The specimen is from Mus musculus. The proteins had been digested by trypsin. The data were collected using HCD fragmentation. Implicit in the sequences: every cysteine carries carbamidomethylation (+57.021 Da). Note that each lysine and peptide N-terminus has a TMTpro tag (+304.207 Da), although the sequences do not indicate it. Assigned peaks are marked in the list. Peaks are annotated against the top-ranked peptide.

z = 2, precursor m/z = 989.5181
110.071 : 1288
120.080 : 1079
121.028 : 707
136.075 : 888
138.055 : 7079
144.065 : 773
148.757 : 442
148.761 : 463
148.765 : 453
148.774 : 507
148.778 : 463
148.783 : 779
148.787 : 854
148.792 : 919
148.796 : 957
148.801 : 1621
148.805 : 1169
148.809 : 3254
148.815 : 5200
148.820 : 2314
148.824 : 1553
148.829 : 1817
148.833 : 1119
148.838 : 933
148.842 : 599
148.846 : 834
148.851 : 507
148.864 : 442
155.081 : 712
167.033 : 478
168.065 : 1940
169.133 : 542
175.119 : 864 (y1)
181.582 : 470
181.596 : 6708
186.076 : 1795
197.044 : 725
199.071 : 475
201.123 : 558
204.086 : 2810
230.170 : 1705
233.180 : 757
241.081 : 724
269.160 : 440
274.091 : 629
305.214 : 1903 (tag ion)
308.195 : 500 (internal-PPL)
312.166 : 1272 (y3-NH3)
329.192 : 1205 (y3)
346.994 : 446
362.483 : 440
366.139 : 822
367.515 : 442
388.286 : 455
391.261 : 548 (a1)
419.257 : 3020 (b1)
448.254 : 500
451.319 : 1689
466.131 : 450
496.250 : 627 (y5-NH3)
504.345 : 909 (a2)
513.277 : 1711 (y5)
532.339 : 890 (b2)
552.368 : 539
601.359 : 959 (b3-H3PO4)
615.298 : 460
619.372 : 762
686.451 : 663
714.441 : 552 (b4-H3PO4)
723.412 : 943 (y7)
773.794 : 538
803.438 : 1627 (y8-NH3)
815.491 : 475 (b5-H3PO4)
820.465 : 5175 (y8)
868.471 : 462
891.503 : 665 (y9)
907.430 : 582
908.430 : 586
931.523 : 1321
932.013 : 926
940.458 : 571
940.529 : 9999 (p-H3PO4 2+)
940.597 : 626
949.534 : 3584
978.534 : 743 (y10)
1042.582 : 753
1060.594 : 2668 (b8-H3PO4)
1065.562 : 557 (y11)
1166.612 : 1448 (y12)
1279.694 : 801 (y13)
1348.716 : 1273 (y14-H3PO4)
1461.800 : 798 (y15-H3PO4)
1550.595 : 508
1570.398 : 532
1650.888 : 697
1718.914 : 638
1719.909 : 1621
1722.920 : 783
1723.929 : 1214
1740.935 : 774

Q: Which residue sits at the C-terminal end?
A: Arginine (R)

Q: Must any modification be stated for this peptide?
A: Yes. On the peptide: phosphorylation on S3.

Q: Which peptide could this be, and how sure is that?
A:
#1 NLS(ph)LTSSAPPLPSPGR: 95%